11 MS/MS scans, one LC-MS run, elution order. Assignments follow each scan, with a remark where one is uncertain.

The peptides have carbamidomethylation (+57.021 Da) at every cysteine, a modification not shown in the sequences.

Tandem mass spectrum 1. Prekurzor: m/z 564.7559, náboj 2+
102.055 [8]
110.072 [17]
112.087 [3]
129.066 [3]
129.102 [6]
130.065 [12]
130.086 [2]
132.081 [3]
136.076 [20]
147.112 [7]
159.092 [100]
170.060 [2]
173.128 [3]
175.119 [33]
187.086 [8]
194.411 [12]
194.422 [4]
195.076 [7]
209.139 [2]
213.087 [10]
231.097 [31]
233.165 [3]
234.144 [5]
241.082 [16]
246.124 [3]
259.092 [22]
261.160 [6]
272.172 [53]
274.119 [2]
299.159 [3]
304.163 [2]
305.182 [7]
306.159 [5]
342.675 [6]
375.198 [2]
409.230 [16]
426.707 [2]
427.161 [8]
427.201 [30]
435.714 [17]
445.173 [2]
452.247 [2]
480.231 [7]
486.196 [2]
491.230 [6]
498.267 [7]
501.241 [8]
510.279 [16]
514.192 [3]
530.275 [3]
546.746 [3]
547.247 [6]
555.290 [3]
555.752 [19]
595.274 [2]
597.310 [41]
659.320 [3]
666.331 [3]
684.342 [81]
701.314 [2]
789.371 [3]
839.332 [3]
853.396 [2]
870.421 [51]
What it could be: {"Q[+0.9840]EWSSTHPR": "99%"}
Backbone bonds with an ion: 7 of 8
Species: Homo sapiens
Peak annotations:
a1 102.055
imm H 110.072
imm R-NH3 112.087
imm W 159.092
y1 175.119
a2 231.097
b2-H2O 241.082
int. WS-CO 246.124
b2 259.092
y2 272.172
int. WS 274.119
y5++ 299.159
y6++ 342.675
y3 409.230
y7-H2O++ 426.707
b3-H2O 427.161
y7-NH3++ 427.201
y7++ 435.714
b3 445.173
y8-H2O++ 491.230
y4 510.279
b4-H2O 514.192
parent-H2O++ 555.752
y5 597.310
y6-H2O 666.331
y6 684.342
b7-H2O 839.332
y7-NH3 853.396
y7 870.421

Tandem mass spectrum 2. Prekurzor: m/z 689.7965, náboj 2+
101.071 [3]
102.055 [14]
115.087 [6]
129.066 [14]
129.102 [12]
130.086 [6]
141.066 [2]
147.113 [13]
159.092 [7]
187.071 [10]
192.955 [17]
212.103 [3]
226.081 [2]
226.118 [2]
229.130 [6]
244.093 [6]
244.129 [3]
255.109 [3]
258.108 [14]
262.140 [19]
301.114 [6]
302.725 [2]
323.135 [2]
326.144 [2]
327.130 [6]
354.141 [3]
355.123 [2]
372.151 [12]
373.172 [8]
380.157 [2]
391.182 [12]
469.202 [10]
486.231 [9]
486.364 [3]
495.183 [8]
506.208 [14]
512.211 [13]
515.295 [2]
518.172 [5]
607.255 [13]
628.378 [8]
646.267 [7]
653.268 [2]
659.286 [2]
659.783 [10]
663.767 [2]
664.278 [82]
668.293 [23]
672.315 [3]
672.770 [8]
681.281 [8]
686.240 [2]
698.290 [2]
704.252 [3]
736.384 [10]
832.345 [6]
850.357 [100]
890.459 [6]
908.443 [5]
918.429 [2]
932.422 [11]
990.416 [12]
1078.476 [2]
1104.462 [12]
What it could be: {"AGENR[+0.9840]WGTDEDK": "99%"}
Backbone bonds with an ion: 10 of 11
Species: Homo sapiens
Peak annotations:
a2 101.071
imm E 102.055
b2 129.066
y1-H2O 129.102
y1-NH3 130.086
y1 147.113
imm W 159.092
int. GE 187.071
int. EN-H2O 226.081
int. EN 244.093
y2-H2O 244.129
b3 258.108
y2 262.140
int. GEN 301.114
b4-H2O 354.141
b4-NH3 355.123
b4 372.151
y3-H2O 373.172
y3 391.182
y4 506.208
b5-NH3 512.211
y5 607.255
y6-H2O 646.267
y6 664.278
parent-NH3++ 681.281
b6-NH3 698.290
y7-H2O 832.345
y7 850.357
y8-NH3 990.416
y9-NH3 1104.462

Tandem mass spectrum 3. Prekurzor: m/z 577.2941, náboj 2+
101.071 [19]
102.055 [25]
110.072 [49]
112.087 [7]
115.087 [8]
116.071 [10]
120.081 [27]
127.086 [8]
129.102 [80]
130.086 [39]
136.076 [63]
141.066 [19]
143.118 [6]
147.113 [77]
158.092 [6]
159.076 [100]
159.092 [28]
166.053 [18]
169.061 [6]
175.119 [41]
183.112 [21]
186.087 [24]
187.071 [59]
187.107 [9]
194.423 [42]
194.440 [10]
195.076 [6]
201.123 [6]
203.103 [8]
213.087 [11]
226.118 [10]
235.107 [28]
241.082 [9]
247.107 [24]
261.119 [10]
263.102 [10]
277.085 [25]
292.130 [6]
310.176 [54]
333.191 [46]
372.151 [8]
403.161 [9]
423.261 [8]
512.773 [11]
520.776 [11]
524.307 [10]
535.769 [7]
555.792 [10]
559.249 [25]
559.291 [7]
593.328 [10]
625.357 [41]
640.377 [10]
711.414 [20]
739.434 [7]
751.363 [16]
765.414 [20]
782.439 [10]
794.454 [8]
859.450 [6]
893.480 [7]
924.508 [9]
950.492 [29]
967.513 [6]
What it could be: {"DAGQR[+0.9840]TTIYK": "99%"}
Backbone bonds with an ion: 7 of 9
Species: Homo sapiens
Peak annotations:
imm Q 101.071
y1-H2O 129.102
y1-NH3 130.086
imm Y 136.076
y1 147.113
a2 159.076
b2-H2O 169.061
b2 187.071
y2 310.176
b4 372.151
y3 423.261
y4 524.307
y5 625.357
y6-NH3 765.414
y6 782.439
y7-NH3 893.480
y8-NH3 950.492
y8 967.513

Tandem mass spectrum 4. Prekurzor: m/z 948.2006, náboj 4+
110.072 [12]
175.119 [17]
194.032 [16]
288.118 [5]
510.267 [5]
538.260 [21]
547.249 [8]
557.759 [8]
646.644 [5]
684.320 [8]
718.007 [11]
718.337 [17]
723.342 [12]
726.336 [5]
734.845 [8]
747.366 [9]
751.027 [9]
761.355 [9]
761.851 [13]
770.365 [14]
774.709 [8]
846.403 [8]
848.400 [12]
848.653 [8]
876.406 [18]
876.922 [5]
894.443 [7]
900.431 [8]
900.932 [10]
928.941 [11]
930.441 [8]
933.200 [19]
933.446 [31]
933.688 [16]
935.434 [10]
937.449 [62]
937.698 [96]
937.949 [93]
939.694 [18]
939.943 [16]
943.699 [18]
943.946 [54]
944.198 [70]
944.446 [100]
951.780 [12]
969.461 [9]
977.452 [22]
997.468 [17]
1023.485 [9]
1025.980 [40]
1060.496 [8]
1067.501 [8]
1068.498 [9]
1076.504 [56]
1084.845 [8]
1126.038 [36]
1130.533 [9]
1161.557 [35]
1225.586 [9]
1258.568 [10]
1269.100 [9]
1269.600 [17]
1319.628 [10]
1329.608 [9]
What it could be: {"GTEIHGQGR[+0.9840]SQTSQAVTGGHTQIQAGSHTETVEQDR": "55%", "GTEIHGQGRSQ[+0.9840]TSQAVTGGHTQIQAGSHTETVEQDR": "30%", "GTEIHGQ[+0.9840]GRSQTSQAVTGGHTQIQAGSHTETVEQDR": "10%", "GTEIHGQGRSQTSQ[+0.9840]AVTGGHTQIQAGSHTETVEQDR": "5%"}
Species: Homo sapiens
Peak annotations, assuming the first:
imm H 110.072
y1 175.119
b3 288.118
a5 510.267
b5 538.260
y4 547.249
y9++ 557.759
y19+++ 684.320
y20+++ 718.007
y20+++ M+1 718.337
b7 723.342
b14-NH3++ 726.336
b14++ 734.845
y6 747.366
y21+++ 751.027
b15-H2O++ 761.355
b15-NH3++ 761.851
b15++ 770.365
y22+++ 774.709
y24+++ 846.403
y7 876.406
y16++ 900.431
y16++ M+1 900.932
b9 937.449
parent-H2O++++ 943.699
parent-NH3++++ 943.946
parent-NH3++++ M+1 944.198
parent-NH3++++ M+2 944.446
y27+++ 951.780
y8 977.452
y18++ 997.468
y19++ 1025.980
y20-H2O++ 1067.501
y20++ 1076.504
y31+++ 1084.845
y21++ 1126.038
y32+++ 1130.533
y22++ 1161.557
y23++ 1225.586
y11 1258.568
y24++ 1269.100
y24++ M+1 1269.600
y25++ 1319.628
y12 1329.608

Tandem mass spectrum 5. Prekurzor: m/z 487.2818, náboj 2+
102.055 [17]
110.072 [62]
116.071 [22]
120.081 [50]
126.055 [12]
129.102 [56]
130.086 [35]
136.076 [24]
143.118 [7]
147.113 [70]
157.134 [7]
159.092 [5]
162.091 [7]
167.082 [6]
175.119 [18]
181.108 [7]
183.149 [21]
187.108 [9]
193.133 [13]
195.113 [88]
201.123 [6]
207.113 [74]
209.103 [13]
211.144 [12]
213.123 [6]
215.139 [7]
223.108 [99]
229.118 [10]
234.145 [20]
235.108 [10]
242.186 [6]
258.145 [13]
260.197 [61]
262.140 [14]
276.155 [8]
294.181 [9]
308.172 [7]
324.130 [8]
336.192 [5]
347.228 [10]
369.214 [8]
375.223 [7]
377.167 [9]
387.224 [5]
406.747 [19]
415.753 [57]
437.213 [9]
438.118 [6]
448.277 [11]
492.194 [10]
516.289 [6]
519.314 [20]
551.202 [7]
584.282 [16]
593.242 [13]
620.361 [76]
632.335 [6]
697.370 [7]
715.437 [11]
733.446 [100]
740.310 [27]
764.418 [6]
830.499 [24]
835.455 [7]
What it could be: {"[+42.0106]-TPLTATLSK": "99%"}
Backbone bonds with an ion: 8 of 8
Species: Homo sapiens
Peak annotations:
a1 116.071
y1-H2O 129.102
y1-NH3 130.086
y1 147.113
int. PL-CO 183.149
int. LS 201.123
int. PL 211.144
a2 213.123
int. LT 215.139
b2-H2O 223.108
y2 234.145
b3-H2O 336.192
y3 347.228
int. LTAT 387.224
y8-H2O++ 406.747
y8++ 415.753
y4 448.277
y5 519.314
y6 620.361
y7-H2O 715.437
y7 733.446
y8 830.499
Probably co-isolated: SFFTDDDK [z=2] - b2 235.108, y2 262.140, y3 377.167, y4 492.194, y5 593.242, y6 740.310

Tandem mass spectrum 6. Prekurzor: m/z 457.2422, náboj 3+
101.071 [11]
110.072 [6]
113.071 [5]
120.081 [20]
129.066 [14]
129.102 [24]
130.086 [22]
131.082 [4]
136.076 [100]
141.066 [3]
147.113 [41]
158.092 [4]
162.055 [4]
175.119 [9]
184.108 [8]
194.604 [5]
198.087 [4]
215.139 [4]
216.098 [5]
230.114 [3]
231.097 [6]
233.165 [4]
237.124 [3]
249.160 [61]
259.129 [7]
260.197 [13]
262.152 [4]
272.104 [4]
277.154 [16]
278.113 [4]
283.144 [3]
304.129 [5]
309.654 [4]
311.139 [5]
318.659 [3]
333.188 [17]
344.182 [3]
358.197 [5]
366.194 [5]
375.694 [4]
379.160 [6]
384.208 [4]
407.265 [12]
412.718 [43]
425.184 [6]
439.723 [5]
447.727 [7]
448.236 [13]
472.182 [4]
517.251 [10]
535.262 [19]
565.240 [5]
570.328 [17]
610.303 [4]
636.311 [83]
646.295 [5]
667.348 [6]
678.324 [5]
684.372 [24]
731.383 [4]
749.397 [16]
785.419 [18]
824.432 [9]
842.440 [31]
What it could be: {"[+43.0058]-SQVVAGTNYFIK": "98%"}
Backbone bonds with an ion: 7 of 11
Species: Homo sapiens
Peak annotations:
imm Q 101.071
imm F 120.081
int. AG 129.066
y1-H2O 129.102
y1-NH3 130.086
imm Y 136.076
y1 147.113
int. TN-H2O 198.087
int. TN 216.098
int. AGT 230.114
y2 260.197
y4-NH3++ 277.154
int. NY 278.113
int. YF-CO 283.144
int. YF 311.139
int. TNY 379.160
y6-H2O++ 384.208
y3 407.265
y7-H2O++ 412.718
int. NYF 425.184
y8-H2O++ 448.236
y4 570.328
y5-NH3 667.348
y5 684.372
y6 785.419
y7-H2O 824.432
y7 842.440

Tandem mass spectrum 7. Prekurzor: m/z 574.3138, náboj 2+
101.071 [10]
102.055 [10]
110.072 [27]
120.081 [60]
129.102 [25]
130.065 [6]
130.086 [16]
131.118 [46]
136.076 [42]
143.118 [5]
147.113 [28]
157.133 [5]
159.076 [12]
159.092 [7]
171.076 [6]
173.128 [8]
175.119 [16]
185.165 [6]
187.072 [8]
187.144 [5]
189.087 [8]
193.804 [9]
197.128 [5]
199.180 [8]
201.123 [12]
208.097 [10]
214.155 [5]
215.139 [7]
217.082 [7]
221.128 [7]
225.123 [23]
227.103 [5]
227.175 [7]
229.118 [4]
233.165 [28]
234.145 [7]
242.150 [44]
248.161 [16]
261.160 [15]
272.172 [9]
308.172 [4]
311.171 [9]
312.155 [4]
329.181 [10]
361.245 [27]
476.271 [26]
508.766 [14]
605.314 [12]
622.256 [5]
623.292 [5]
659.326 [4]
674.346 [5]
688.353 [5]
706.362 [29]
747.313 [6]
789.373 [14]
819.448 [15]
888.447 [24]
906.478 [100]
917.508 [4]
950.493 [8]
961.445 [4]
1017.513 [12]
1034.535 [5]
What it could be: {"LQSLTEN[+0.9840]LTK": "99%"}
Backbone bonds with an ion: 9 of 9
Species: Homo sapiens
Peak annotations:
imm Q 101.071
imm E 102.055
y1-H2O 129.102
y1-NH3 130.086
y1 147.113
int. SL-CO 173.128
int. LT-CO 187.144
int. LT-H2O 197.128
int. SL 201.123
a2 214.155
int. LT 215.139
b2-NH3 225.123
int. N[+0.9840]L 229.118
b2 242.150
y2 248.161
b3-H2O 311.171
b3-NH3 312.155
b3 329.181
y3 361.245
y4 476.271
y9-H2O++ 508.766
y5 605.314
y6-H2O 688.353
y6 706.362
y7 819.448
y8 906.478
y9-NH3 1017.513
y9 1034.535

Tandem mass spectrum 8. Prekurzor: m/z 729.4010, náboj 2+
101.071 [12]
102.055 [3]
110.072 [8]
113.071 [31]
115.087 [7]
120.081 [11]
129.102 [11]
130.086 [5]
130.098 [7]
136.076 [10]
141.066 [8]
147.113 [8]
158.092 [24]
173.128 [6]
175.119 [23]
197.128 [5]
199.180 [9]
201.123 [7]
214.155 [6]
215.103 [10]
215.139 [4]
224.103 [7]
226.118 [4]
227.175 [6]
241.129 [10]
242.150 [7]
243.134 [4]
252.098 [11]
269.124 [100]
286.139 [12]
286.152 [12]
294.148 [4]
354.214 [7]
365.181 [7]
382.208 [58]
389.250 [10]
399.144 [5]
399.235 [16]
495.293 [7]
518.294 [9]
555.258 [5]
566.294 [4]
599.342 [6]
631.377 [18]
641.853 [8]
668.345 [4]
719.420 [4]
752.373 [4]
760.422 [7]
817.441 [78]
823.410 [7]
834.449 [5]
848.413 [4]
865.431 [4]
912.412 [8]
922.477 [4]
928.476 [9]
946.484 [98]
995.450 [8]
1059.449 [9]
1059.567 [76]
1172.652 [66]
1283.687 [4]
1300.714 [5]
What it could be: {"R[+0.9840]QLLEGELETLR": "99%"}
Backbone bonds with an ion: 10 of 11
Species: Homo sapiens
Peak annotations:
imm Q 101.071
imm E 102.055
a1 130.098
y1-NH3 158.092
y1 175.119
int. TL-H2O 197.128
int. LL-CO 199.180
int. QL-CO 214.155
int. TL 215.139
int. LL 227.175
int. QL 242.150
int. LE 243.134
b2-NH3 269.124
b2 286.152
b3-NH3 382.208
y3 389.250
b3 399.235
b4-NH3 495.293
y4 518.294
y5 631.377
y11-H2O++ 641.853
y6 760.422
y7 817.441
y8-H2O 928.476
y8 946.484
y9 1059.567
y10 1172.652
b11 1283.687
y11 1300.714

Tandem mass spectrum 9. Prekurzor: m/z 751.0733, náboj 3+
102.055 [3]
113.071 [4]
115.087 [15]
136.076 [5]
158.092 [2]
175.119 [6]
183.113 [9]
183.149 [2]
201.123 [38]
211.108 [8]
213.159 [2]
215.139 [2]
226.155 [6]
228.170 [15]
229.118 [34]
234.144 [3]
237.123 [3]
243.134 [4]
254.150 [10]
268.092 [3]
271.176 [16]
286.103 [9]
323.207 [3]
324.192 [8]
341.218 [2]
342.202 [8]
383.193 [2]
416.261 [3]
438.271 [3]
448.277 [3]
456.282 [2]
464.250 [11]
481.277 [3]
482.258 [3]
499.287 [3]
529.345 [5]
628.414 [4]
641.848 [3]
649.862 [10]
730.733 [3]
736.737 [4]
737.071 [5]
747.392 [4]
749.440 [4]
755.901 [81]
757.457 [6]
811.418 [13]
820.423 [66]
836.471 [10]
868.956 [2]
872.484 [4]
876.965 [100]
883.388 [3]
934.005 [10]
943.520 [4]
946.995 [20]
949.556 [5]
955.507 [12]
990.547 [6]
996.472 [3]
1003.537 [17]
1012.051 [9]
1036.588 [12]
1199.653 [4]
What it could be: {"EVLR[+0.9840]IEPDRAQADEVLQLR": "99%"}
Backbone bonds with an ion: 13 of 18
Species: Homo sapiens
Peak annotations:
a1 102.055
y1-NH3 158.092
y1 175.119
a2 201.123
b2-H2O 211.108
int. VL 213.159
int. IE-CO 215.139
b2 229.118
int. IE 243.134
y2-NH3 271.176
b3-H2O 324.192
int. VLQ 341.218
b3 342.202
y3 416.261
b4-H2O 481.277
b4-NH3 482.258
b4 499.287
y4 529.345
y5 628.414
y11++ 649.862
y13-NH3++ 747.392
y13++ 755.901
y6 757.457
y14-H2O++ 811.418
y14++ 820.423
y7 872.484
y15++ 876.965
y8 943.520
y16-NH3++ 946.995
y16++ 955.507
y17-NH3++ 1003.537
y17++ 1012.051

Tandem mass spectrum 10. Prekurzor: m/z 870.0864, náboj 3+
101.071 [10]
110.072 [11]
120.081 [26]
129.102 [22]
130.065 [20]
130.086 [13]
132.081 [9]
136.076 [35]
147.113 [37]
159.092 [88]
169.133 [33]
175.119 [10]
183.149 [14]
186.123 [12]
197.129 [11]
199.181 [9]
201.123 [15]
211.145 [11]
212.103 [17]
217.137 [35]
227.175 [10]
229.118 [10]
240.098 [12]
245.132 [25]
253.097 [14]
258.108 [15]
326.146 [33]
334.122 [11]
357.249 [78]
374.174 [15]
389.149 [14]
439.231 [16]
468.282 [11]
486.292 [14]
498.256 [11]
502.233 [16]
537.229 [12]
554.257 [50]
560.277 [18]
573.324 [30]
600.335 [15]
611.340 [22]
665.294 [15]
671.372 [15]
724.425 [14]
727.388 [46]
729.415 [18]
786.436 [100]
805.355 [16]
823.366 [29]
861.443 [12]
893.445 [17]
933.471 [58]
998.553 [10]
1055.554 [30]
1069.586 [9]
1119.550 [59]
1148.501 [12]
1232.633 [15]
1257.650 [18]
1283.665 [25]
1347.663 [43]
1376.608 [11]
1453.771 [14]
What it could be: {"LMEQYGTPNNIDIWM[+15.9949]GGVSEPLK": "99%"}
Backbone bonds with an ion: 16 of 22
Species: Homo sapiens
Peak annotations:
imm Q 101.071
y1-H2O 129.102
y1-NH3 130.086
imm Y 136.076
y1 147.113
imm W 159.092
int. PL-CO 183.149
int. ID-CO 201.123
int. PL 211.145
int. PN 212.103
a2 217.137
int. ID 229.118
int. EQ-H2O 240.098
b2 245.132
int. EQ 258.108
int. PNN 326.146
int. WM[+15.9949] 334.122
y3 357.249
b3 374.174
int. MEQ 389.149
int. PNNI 439.231
y4-H2O 468.282
y4 486.292
b4 502.233
int. PNNID 554.257
y10++ 560.277
y5 573.324
b5 665.294
y7 729.415
y8 786.436
b7-H2O 805.355
b7 823.366
y16-CH4SO++ 861.443
y16++ 893.445
y9 933.471
y10-CH4SO 1055.554
y10 1119.550
b10 1148.501
y11 1232.633
y12-CH4SO 1283.665
y12 1347.663
b12 1376.608

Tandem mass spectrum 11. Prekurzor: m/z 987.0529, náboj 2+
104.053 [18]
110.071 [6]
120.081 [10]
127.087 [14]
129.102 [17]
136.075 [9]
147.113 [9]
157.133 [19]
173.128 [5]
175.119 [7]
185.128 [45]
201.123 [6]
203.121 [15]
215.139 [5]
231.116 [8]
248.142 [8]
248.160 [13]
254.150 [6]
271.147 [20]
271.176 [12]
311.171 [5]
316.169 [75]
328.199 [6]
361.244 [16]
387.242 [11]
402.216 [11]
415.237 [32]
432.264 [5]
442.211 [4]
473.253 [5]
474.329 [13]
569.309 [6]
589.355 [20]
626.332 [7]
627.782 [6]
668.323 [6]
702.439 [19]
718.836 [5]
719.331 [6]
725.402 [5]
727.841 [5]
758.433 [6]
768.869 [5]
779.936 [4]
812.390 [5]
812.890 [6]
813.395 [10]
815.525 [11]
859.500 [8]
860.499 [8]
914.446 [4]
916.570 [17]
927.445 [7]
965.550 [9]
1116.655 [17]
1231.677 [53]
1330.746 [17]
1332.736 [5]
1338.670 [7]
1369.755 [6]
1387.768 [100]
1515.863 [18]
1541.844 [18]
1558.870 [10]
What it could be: {"AIMVK[+43.0058]GVDEATIIDILTK": "99%"}
Backbone bonds with an ion: 15 of 17
Species: Homo sapiens
Peak annotations:
imm M 104.053
y1-H2O 129.102
y1 147.113
a2 157.133
b2 185.128
int. MV-CO 203.121
int. TI 215.139
int. MV 231.116
y2 248.160
int. VK[+43.0058] 271.176
b3 316.169
int. VK[+43.0058]G 328.199
y3 361.244
a4 387.242
int. MVK[+43.0058] 402.216
b4 415.237
y4 474.329
b5-NH3 569.309
y5 589.355
b6-NH3 626.332
y6 702.439
b7-NH3 725.402
y14++ 779.936
y7 815.525
y8 916.570
y10 1116.655
y11 1231.677
y12 1330.746
y13-H2O 1369.755
y13 1387.768
y14-NH3 1541.844
y14 1558.870

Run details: Sample origin: Homo sapiens. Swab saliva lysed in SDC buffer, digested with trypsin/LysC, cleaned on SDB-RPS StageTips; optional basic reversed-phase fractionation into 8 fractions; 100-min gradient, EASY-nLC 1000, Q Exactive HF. Sample conditions: material: saliva; clinical group: healthy; fraction: 8. Digestion was done with trypsin. How were the ions fragmented? By HCD.